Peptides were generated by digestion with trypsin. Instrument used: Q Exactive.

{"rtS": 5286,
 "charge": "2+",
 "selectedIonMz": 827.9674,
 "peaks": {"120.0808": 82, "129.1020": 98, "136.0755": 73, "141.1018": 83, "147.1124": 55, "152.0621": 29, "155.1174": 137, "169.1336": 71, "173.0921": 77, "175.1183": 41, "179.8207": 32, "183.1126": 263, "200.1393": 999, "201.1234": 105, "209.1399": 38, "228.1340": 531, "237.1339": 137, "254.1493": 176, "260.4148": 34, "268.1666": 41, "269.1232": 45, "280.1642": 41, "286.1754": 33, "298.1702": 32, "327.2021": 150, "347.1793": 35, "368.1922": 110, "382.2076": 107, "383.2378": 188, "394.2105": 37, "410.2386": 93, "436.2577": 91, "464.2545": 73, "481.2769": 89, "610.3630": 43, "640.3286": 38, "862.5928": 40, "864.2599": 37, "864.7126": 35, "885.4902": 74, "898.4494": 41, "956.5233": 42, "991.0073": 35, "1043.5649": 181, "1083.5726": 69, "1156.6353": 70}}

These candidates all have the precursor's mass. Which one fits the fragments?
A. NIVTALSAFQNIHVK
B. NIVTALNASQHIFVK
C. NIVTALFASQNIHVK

NIVTALSAFQNIHVK, option A. Number of matched b and y ions: 9 for A, 5 for B and 7 for C.

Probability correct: 0.99
Peak assignments: 120.0808 F immonium; 129.1020 y1-H2O; 147.1124 y1; 173.0921 int. TA; 183.1126 int. VT-H2O; 200.1393 a2; 201.1234 int. VT; 209.1399 int. HV-CO; 228.1340 b2; 237.1339 int. HV; 268.1666 int. TAL-H2O; 286.1754 int. TAL; 327.2021 b3; 383.2378 y3; 410.2386 b4-H2O; 481.2769 b5-H2O; 610.3630 y5; 885.4902 y7; 956.5233 y8; 1043.5649 y9; 1156.6353 y10